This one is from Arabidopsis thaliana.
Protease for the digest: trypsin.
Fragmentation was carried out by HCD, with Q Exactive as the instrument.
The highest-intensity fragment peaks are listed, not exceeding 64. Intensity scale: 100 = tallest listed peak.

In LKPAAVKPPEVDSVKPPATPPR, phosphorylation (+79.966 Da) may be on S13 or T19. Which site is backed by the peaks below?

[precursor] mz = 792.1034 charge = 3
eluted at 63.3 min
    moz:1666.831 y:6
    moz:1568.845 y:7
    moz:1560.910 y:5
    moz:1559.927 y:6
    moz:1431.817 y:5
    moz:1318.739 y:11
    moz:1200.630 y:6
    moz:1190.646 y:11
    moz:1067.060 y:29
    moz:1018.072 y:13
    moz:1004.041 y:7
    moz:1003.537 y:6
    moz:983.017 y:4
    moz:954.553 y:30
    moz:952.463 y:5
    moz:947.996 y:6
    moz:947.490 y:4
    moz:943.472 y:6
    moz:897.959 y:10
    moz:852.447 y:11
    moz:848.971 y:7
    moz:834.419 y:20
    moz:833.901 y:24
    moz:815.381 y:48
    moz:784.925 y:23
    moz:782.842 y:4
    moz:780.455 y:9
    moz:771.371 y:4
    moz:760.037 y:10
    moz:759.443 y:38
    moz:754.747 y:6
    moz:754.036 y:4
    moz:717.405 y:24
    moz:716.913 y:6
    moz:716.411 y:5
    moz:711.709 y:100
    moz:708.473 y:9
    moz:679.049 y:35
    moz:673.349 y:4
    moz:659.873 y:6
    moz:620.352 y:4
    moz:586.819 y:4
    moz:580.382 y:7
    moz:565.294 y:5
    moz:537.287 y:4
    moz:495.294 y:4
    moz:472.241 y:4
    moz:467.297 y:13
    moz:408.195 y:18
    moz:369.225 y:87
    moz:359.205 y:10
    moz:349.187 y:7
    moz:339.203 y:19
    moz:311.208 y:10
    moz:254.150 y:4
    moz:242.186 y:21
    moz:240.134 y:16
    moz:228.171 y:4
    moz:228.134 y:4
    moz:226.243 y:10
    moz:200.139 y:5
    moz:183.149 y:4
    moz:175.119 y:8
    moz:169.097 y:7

A modification at T19 accounts for y7++ at 408.195, b15++ at 780.455 and y7 at 815.381, whereas one at S13 does not. The answer is T19, corresponding to LKPAAVKPPEVDSVKPPAT(ph)PPR.

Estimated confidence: 0.99
Peaks accounted for: y20+++ = 711.709, y3 = 369.225, y7 = 815.381, precursor-H3PO4+++ = 759.443, b19-H3PO4++ = 954.553, y20++ = 1067.060, y15++ = 833.901, y7-H3PO4 = 717.405, y15-H3PO4++ = 784.925, b2 = 242.186, internal-PAAV = 339.203, y7++ = 408.195, internal-PAA = 240.134, y20-H3PO4++ = 1018.072, internal-PAAVK = 467.297, y16++ = 897.959, y7-H3PO4++ = 359.205, b15++ = 780.455, b7 = 708.473, y1 = 175.119, b19++ isotope = 1004.041, b6 = 580.382, y16-H3PO4++ = 848.971, internal-PA = 169.097, y15-H3PO4 = 1568.845, y15 = 1666.831, b15 = 1559.927, y17++ isotope = 947.996, y8 = 943.472, b19++ = 1003.537, b14++ isotope = 716.913, b14++ = 716.411, b14 = 1431.817, y10++ = 565.294, y8++ = 472.241, y18++ = 983.017, y17++ = 947.490, internal-VK = 228.171, y6-H3PO4 = 620.352